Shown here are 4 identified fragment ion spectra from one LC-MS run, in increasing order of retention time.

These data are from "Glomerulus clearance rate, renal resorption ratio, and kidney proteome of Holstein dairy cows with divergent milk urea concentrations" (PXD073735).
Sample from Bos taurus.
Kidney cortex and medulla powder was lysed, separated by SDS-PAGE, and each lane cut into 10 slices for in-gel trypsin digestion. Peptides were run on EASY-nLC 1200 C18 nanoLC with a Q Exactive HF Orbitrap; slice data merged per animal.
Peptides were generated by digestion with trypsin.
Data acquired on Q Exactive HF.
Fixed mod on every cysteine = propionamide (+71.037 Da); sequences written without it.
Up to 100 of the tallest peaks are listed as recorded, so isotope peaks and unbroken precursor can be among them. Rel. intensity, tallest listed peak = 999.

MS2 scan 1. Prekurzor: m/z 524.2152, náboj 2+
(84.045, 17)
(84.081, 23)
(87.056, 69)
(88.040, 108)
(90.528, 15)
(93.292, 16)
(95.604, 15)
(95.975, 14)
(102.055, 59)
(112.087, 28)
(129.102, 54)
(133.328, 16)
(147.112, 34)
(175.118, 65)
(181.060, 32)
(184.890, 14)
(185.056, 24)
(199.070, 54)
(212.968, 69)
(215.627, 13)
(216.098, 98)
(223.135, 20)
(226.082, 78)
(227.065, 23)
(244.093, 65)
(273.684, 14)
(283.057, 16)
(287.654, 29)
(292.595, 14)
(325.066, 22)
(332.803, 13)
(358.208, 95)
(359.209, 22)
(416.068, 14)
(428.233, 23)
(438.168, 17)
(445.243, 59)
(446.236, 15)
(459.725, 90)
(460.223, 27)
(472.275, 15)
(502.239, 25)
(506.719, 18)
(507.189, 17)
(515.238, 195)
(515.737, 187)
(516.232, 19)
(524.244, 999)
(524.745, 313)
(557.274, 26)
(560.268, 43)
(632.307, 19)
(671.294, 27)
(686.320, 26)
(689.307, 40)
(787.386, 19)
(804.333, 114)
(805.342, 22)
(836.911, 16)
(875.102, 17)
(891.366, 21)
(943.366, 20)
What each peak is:
84.045: immonium E-H2O
84.081: immonium K-NH3
87.056: a1
88.040: immonium D
102.055: immonium E
129.102: y1-H2O
147.112: y1
216.098: a2
226.082: b2-H2O
227.065: b2-NH3
244.093: b2
358.208: y3
359.209: y3 13C
445.243: y4
560.268: y5
671.294: y6-H2O
689.307: y6
804.333: y7
805.342: y7 13C
ID: NEDEDSPNK (very strong)
Precursor neutral mass: 1046.416 Da | Residues the ladder does not order: N1-E2, P7-N8

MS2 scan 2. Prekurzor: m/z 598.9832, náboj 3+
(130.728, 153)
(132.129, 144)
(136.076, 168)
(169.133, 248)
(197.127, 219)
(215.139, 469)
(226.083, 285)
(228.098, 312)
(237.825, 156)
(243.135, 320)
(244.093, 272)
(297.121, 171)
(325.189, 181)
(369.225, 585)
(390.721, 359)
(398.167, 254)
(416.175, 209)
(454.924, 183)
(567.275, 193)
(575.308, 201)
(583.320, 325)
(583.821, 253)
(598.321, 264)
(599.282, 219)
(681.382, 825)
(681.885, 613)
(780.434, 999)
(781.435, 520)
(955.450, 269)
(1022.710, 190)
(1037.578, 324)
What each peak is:
169.133: int PV-CO
197.127: int PV
228.098: b3-H2O
325.189: int PVQ
369.225: y3
390.721: y7++
416.175: b5-H2O
583.320: y11++
583.821: y11++ 13C
681.382: y13++
681.885: y13++ 13C
780.434: y7
781.435: y7 13C
1037.578: y10
ID: GSTSTPVQGSIPEGKPPR (strong)
Precursor neutral mass: 1793.928 Da | Residues the ladder does not order: G1-T5, P6-V7, G9-I11, P12-K15, P16-R18

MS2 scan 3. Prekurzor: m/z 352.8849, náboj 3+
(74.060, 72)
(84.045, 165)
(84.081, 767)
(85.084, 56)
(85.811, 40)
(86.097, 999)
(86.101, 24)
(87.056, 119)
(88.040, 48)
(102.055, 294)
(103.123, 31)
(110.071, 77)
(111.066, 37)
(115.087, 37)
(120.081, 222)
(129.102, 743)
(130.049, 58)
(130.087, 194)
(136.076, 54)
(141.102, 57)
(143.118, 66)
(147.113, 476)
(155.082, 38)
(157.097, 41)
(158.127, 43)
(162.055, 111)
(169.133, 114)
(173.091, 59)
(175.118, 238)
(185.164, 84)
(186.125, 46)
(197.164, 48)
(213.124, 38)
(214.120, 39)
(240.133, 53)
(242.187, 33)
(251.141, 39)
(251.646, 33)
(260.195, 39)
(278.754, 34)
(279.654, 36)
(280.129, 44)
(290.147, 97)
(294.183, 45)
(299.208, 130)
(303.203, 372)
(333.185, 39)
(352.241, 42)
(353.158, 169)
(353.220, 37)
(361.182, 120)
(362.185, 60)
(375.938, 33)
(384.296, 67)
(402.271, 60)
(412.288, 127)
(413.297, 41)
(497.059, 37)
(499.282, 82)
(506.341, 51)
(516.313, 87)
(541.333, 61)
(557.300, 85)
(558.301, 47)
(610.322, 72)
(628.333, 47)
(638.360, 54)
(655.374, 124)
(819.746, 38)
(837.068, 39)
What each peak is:
74.060: y1++
84.045: immonium E-H2O
84.081: immonium K-NH3
85.084: immonium K-NH3 13C
86.097: immonium L/I
87.056: immonium N
102.055: immonium E
129.102: y1-H2O
130.087: y1-NH3
141.102: b3-H2O++
147.113: y1
242.187: b2
299.208: b3
303.203: y3
384.296: a4
402.271: y4
412.288: b4
499.282: y5-NH3
516.313: y5
541.333: b5
628.333: y6-NH3
655.374: b6
ID: KIGLENVGVK (very strong)
Precursor neutral mass: 1055.633 Da | Residues the ladder does not order: K1-I2, G8-V9

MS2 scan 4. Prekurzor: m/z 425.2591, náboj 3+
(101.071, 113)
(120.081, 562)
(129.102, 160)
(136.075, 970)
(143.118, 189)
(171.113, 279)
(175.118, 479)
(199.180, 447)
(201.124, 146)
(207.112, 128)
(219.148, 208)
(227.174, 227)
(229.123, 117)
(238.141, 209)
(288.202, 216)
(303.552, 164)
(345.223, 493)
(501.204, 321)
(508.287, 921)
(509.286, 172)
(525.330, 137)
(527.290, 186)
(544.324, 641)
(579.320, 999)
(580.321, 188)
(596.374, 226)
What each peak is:
136.075: immonium Y
143.118: int LG-CO
171.113: int LG
175.118: y1
199.180: a2
227.174: b2
288.202: y2
345.223: y3
508.287: y4
509.286: y4 13C
579.320: y5
580.321: y5 13C
596.374: b7
ID: LLLGAGAVAYGIR (very strong)
Precursor neutral mass: 1272.755 Da | Residues the ladder does not order: L3-A7